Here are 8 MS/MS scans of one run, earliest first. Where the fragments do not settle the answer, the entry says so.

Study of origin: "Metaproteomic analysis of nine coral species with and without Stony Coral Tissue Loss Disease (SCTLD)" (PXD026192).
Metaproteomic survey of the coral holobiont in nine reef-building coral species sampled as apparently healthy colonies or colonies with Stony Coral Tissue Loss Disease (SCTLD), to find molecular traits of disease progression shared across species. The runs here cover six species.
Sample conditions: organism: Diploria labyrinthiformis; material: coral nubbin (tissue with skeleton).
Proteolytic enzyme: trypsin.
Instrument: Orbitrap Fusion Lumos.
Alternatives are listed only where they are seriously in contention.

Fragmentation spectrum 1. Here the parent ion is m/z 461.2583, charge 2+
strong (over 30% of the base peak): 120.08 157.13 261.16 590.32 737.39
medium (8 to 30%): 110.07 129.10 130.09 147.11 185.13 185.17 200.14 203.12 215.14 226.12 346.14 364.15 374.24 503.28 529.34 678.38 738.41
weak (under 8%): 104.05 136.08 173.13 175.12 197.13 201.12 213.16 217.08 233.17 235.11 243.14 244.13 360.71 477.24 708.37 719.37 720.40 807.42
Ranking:
1. LEAFLAEK selected as M+1 45%
2. ALFGTDGIK 20%
3. another sequence or form 35%
Peak assignments (first sequence): 147.11 = y1 | 678.38 = y6 | 807.42 = y7 | 243.14 = b2 | 129.10 = y1-H2O | 130.09 = y1-NH3 | 590.32 = y5-NH3 | 215.14 = a2 | 120.08 = F immonium

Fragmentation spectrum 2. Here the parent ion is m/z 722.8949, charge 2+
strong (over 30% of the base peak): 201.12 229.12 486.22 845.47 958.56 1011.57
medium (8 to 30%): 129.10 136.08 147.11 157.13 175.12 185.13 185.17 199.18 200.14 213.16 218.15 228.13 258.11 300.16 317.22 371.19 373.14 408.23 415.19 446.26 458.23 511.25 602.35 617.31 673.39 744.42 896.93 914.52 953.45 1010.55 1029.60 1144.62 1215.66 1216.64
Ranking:
1. DIADAITAAGVEVAK selected as M+1 99%
Monoisotopic mass: 1442.7617 Da
Cleavages seen: 12 of 14
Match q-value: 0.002
Peak assignments: 147.11 = y1 | 218.15 = y2 | 317.22 = y3 | 446.26 = y4 | 602.35 = y6 | 673.39 = y7 | 744.42 = y8 | 845.47 = y9 | 958.56 = y10 | 1029.60 = y11 | 1144.62 = y12 | 1215.66 = y13 | 229.12 = b2 | 300.16 = b3 | 415.19 = b4 | 486.22 = b5 | 129.10 = y1-H2O | 200.14 = y2-H2O | 201.12 = a2 | 458.23 = a5 | 157.13 = int IA-CO | 185.13 = int IA | 228.13 = int AGV | 258.11 = int ADA | 371.19 = int IADA

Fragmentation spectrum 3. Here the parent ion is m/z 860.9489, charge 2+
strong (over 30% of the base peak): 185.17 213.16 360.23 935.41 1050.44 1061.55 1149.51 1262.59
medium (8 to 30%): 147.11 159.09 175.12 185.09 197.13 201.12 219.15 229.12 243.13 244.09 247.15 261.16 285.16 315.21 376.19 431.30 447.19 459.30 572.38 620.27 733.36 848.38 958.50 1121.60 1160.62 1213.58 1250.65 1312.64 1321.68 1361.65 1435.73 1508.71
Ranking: unidentified

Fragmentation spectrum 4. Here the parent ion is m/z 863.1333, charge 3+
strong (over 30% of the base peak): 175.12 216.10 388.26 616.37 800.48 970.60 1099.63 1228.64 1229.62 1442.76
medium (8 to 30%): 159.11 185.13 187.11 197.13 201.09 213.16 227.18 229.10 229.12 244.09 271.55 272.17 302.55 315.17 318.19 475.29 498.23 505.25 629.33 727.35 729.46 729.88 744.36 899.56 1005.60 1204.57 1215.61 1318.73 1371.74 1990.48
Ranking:
1. TNVSNIDVTTVAGSQEAVAIIDGALK selected as M+1 99%
Monoisotopic mass: 2585.3548 Da
Cleavages seen: 13 of 25
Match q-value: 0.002
Peak assignments: 388.26 = y4 | 616.37 = y6 | 729.46 = y7 | 800.48 = y8 | 899.56 = y9 | 970.60 = y10 | 1099.63 = y11 | 1371.74 = y14 | 1442.76 = y15 | 216.10 = b2 | 315.17 = b3 | 629.33 = b6 | 744.36 = b7 | 1215.61 = b12 | 498.23 = b5-H2O | 159.11 = int VS-CO | 185.13 = int AI | 187.11 = int VS | 201.09 = int EA | 227.18 = int II | 229.12 = int ID | 244.09 = int DGA

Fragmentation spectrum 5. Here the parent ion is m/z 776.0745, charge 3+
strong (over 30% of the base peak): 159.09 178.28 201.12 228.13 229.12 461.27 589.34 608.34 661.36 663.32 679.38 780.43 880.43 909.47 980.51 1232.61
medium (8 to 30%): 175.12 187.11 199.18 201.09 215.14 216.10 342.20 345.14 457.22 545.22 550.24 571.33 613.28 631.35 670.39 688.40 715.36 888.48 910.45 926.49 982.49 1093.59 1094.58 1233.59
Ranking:
1. VGAFTLVAESQEIAETAFSQVK selected as M+1 95%
Monoisotopic mass: 2324.1900 Da
Cleavages seen: 11 of 21
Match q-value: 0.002
Peak assignments: 461.27 = y4 | 608.34 = y5 | 679.38 = y6 | 780.43 = y7 | 909.47 = y8 | 980.51 = y9 | 1093.59 = y10 | 228.13 = b3 | 589.34 = b6 | 688.40 = b7 | 888.48 = b9 | 1232.61 = b12 | 661.36 = y6-H2O | 571.33 = b6-H2O | 670.39 = b7-H2O | 201.09 = int AE | 215.14 = int TL | 216.10 = int SQ | 345.14 = int ESQ

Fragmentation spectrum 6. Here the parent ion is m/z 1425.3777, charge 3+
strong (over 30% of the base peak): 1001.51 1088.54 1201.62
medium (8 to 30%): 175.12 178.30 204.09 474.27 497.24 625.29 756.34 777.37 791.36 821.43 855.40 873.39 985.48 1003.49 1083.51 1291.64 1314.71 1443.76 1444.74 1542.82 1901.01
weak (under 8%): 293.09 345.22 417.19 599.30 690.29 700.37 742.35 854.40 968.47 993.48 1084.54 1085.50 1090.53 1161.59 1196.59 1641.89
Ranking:
1. TTDVTGDISLPEGVEMVMPGDNIQMVVELISPIAMDEGLR selected as M+2 80%
2. TTDVTGDISLPEGVEMVMPGDN[+0.9840]IQMVVELISPIAMDEGLR selected as M+1 5%
Peak assignments (first sequence): 175.12 = y1 | 345.22 = y3 | 474.27 = y4 | 791.36 = y7 | 1001.51 = y9 | 1088.54 = y10 | 1201.62 = y11 | 1314.71 = y12 | 1443.76 = y13 | 1542.82 = y14 | 1641.89 = y15 | 1901.01 = y17 | 417.19 = b4 | 690.29 = b7 | 1003.49 = b10 | 985.48 = b10-H2O | 497.24 = int PGDNI

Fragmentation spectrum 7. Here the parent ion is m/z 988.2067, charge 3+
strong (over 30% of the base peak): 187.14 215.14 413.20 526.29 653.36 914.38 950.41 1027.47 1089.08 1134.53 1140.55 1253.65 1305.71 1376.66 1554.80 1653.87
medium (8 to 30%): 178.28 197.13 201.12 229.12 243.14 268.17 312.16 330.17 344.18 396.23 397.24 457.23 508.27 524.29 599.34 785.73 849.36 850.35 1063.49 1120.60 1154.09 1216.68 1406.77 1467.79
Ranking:
1. TIESILEPVAQQVSTLIILHEEAEDGK 90%
Monoisotopic mass: 2961.5546 Da
Cleavages seen: 10 of 26
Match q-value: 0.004
Peak assignments: 914.38 = y8 | 1027.47 = y9 | 1140.55 = y10 | 1253.65 = y11 | 1467.79 = y13 | 1554.80 = y14 | 1653.87 = y15 | 1089.08 = y20++ | 215.14 = b2 | 344.18 = b3 | 197.13 = b2-H2O | 413.20 = b4-H2O | 526.29 = b5-H2O | 187.14 = a2 | 201.12 = int SI | 243.14 = int IE | 268.17 = int PVA | 312.16 = int IES-H2O | 330.17 = int IES

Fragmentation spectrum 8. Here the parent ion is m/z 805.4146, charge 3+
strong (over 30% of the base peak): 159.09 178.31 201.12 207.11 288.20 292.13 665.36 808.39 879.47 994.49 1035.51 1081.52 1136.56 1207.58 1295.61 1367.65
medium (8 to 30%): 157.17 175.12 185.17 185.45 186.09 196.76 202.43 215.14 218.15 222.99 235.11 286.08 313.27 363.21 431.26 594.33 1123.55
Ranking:
1. SFGVAATLVTTADVSDDVAYNVAK 90%
Monoisotopic mass: 2413.2013 Da
Cleavages seen: 10 of 23
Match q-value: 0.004
Peak assignments: 218.15 = y2 | 431.26 = y4 | 594.33 = y5 | 665.36 = y6 | 879.47 = y8 | 994.49 = y9 | 1081.52 = y10 | 1295.61 = y12 | 235.11 = b2 | 292.13 = b3 | 201.12 = y2-NH3 | 207.11 = a2 | 215.14 = int TL